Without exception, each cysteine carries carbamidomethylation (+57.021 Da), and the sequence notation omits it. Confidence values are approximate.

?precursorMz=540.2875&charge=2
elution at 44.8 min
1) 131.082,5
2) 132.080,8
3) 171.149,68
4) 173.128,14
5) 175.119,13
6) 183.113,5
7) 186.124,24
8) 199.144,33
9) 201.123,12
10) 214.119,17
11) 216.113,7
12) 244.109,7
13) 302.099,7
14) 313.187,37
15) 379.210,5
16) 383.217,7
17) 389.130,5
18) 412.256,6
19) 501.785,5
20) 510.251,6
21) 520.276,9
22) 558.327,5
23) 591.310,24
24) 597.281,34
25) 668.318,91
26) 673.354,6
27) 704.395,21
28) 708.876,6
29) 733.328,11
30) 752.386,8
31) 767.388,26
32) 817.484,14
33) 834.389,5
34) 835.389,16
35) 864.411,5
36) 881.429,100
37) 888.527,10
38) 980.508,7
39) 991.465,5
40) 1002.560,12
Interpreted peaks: 881.429 -> y8, 668.318 -> y6, 171.149 -> a2, 313.187 -> b3, 597.281 -> y5, 199.144 -> b2, 767.388 -> y7, 186.124 -> int VN-CO, 214.119 -> int VN, 175.119 -> y1, 412.256 -> b4, 510.251 -> y4, 864.411 -> y8-NH3, 379.210 -> y3
Matches: {"VVNVASMFGR": "very strong"}
Modified residues: none
Chemical formula: C47H78N14O13S
Theoretical neutral mass: 1078.5593 Da
Precursor mass error: +1.0 ppm
Bond coverage: 7 of 9
Precursor neutral mass: 1078.560 Da
Stretches of unproven order: F8-G9
Apparently also in the isolation window: LSADDLNALIAHAHR [z=3] - 201.123 -> b2, 383.217 -> y3, 520.276 -> y4, 591.310 -> y5, 704.395 -> y6, 817.484 -> y7, 1002.560 -> y9

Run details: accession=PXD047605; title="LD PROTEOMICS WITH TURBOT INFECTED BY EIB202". The material is from Scophthalmus maximus. Conditions of this sample: material: liver lipid droplets; time: 48 hours post-injection; treatment: PBS injection (control). The digest was prepared with trypsin. These are HCD spectra acquired on Q Exactive HF.